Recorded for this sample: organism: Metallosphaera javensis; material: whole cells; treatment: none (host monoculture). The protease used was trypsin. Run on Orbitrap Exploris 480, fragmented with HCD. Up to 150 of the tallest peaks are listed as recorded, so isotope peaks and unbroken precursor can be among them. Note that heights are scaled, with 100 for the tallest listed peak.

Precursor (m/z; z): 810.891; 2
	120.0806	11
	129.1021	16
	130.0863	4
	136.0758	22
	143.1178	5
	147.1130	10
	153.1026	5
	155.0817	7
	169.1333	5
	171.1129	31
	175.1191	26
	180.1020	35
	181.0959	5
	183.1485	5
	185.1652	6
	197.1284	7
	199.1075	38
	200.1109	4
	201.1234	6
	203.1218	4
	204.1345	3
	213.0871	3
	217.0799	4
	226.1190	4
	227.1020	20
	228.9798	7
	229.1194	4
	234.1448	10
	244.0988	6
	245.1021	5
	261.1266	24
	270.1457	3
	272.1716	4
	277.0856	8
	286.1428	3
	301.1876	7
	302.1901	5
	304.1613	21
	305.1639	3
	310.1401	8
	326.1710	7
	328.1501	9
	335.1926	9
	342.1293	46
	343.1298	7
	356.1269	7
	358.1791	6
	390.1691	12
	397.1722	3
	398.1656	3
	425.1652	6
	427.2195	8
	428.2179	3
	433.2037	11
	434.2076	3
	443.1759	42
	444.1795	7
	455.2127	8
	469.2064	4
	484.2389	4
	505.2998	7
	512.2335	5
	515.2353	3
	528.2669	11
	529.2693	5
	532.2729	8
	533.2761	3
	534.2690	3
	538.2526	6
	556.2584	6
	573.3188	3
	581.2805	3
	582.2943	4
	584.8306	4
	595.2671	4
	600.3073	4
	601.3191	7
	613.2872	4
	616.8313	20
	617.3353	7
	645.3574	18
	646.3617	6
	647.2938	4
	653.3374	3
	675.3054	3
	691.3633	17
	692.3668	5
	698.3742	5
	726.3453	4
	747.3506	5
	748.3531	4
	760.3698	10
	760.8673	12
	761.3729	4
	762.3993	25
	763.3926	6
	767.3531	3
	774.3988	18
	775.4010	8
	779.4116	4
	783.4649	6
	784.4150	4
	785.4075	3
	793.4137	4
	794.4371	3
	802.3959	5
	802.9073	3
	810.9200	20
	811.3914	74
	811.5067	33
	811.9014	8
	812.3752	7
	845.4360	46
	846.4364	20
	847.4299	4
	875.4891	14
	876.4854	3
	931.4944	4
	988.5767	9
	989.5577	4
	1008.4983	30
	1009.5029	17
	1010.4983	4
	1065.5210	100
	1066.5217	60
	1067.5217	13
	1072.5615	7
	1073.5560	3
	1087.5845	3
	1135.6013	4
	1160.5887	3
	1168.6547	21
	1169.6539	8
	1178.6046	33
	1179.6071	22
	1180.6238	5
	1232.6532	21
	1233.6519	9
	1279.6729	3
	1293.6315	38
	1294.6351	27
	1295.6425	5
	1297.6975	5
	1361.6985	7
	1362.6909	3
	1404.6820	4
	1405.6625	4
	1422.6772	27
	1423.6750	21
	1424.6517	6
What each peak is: 175.1191 (y1), 304.1613 (y2), 433.2037 (y3), 532.2729 (y4), 645.3574 (y5), 774.3988 (y6), 845.4360 (y7), 1008.4983 (y8), 1065.5210 (y9), 1178.6046 (y10), 1293.6315 (y11), 1422.6772 (y12), 760.3698 (y13 2+), 199.1075 (b2), 328.1501 (b3), 443.1759 (b4), 556.2584 (b5), 613.2872 (b6), 1160.5887 (y10-H2O), 181.0959 (b2-H2O), 310.1401 (b3-H2O), 425.1652 (b4-H2O), 538.2526 (b5-H2O), 595.2671 (b6-H2O), 171.1129 (a2), 528.2669 (a5), 201.1234 (int(DL-CO)), 227.1020 (int(PE)), 229.1194 (int(DL)), 342.1293 (int(PED)), 455.2127 (int(PEDL)), 512.2335 (int(PEDLG)), 136.0758 (immonium Y), 200.1109 (b2 13C), 305.1639 (y2 13C), 343.1298 (int(PED) 13C), 434.2076 (y3 13C), 444.1795 (b4 13C), 529.2693 (a5 13C), 533.2761 (y4 13C), 646.3617 (y5 13C), 760.8673 (y13 2+ 13C), 761.3729 (y13 2+ 13C2), 775.4010 (y6 13C), 846.4364 (y7 13C), 1009.5029 (y8 13C), 1010.4983 (y8 13C2), 1066.5217 (y9 13C), 1067.5217 (y9 13C2), 1179.6071 (y10 13C), 1294.6351 (y11 13C), 1295.6425 (y11 13C2), 1423.6750 (y12 13C)
Interpretation: TPEDLGYAELVEER
Assignment confidence: 99%
Elemental formula: C70H109N17O27
Explained intensity: 55%
Cleavages seen: 13 of 13
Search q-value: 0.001
Precursor neutral mass: 1619.767 Da
Termini: one end was not made by the enzyme